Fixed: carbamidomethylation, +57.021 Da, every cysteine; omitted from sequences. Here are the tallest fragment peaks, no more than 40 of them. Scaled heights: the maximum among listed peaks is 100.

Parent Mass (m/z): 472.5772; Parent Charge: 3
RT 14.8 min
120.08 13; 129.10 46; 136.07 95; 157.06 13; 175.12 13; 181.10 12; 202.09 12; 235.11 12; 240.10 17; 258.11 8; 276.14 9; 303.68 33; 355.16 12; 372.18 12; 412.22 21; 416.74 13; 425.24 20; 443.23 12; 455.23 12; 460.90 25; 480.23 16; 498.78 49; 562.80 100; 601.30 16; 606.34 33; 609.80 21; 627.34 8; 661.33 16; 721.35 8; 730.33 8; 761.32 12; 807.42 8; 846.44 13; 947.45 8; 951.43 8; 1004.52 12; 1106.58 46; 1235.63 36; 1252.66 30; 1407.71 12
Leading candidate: YQQFKDFQRR - 0.98
Mods: none
Elemental formula: C64H94N20O17
Monoisotopic mass: 1414.7106 Da
Precursor mass error: -0.6 ppm
Matched intensity: 52%
Backbone bonds with an ion: 5 of 9
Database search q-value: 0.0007
Measured neutral mass: 1414.710 Da
Stretches of unproven order: K5-D6, F7-R10
Identified fragments: 562.80 -> y(8)++ | 136.07 -> immonium Y | 498.78 -> y(7)++ | 1106.58 -> y(8)-H2O | 1235.63 -> y(9)-NH3 | 303.68 -> y(4)++ | 606.34 -> y(4) | 1252.66 -> y(9) | 425.24 -> y(6)++ | 120.08 -> immonium F

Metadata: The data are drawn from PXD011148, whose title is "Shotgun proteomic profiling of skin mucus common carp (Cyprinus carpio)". Origin (species): Cyprinus carpio. Sample conditions: material: skin mucus; treatment: Ichthyophthirius multifiliis exposure by cohabitation; time: 9 days post-exposure; group: exposed 9 days. Proteins were cut into peptides with trypsin. Data were collected on TripleTOF 5600.